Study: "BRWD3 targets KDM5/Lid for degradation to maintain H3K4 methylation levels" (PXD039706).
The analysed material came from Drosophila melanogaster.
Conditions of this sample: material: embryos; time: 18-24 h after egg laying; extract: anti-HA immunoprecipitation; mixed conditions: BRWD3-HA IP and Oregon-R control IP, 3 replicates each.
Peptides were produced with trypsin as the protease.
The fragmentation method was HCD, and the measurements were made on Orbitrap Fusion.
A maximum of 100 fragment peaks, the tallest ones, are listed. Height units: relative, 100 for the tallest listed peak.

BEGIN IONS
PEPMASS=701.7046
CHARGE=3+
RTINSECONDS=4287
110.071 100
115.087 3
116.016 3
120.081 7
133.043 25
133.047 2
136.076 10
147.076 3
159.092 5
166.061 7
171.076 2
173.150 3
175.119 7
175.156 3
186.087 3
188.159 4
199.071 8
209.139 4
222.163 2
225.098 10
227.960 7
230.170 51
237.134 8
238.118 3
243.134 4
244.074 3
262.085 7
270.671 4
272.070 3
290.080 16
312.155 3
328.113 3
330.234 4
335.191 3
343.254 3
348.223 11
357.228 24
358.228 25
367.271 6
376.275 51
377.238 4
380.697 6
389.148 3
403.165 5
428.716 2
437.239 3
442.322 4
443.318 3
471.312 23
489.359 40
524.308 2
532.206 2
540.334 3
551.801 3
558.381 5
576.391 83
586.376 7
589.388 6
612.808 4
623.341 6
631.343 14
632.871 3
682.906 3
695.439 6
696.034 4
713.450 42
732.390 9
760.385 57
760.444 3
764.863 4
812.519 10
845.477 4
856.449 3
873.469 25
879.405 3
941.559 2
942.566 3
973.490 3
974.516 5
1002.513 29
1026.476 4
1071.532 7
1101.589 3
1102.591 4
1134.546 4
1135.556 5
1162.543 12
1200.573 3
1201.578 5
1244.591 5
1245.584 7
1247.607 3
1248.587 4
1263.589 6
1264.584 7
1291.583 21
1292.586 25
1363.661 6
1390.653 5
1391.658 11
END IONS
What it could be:
  [+229.1629]-QIC[+57.0215]ELEC[+57.0215]EVHSLK[+229.1629] (confidence 99%)
Modifications: a TMT 6/10/11-plex tag on the N-terminus, carbamidomethylation on C3, carbamidomethylation on C7 and a TMT 6/10/11-plex tag on K13
Chemical formula: C84[13C]8H153N21[15N]2O28S2
Theoretical neutral mass: 2102.0906 Da
Intensity explained: 78%
Source protein: Centrosomal protein 135kDa, isoform B (Cep135, M9MSL4)
Residues whose order the peaks leave open: none
Identified fragments:
* 110.07 = imm H
* 133.04 = imm C(cam)
* 209.14 = internal-VH-CO
* 225.10 = internal-HS
* 230.17 = intact tag
* 237.13 = internal-VH
* 243.13 = internal-EL
* 262.09 = internal-C[+57.0215]E-CO
* 272.07 = internal-C[+57.0215]E-H2O
* 290.08 = internal-C[+57.0215]E
* 330.23 = a1
* 348.22 = y4-H2O 2+
* 357.23 = y4 2+
* 358.23 = b1
* 376.28 = y1
* 389.15 = internal-C[+57.0215]EV
* 403.17 = internal-IC[+57.0215]E
* 443.32 = a2
* 471.31 = b2
* 489.36 = y2
* 532.21 = internal-C[+57.0215]ELE
* 558.38 = y3-H2O
* 576.39 = y3
* 631.34 = b3
* 695.44 = y4-H2O
* 696.03 = precursor-NH3 3+
* 713.45 = y4
* 732.39 = a4
* 760.39 = b4
* 812.52 = y5
* 845.48 = a5
* 856.45 = b5-NH3
* 873.47 = b5
* 941.56 = y6
* 974.52 = a6
* 1002.51 = b6
* 1101.59 = y7
* 1102.59 = y7 isotope
* 1134.55 = a7
* 1135.56 = a7 isotope
* 1162.54 = b7
* 1263.59 = a8
* 1264.58 = a8 isotope
* 1291.58 = b8
* 1292.59 = b8 isotope
* 1390.65 = b9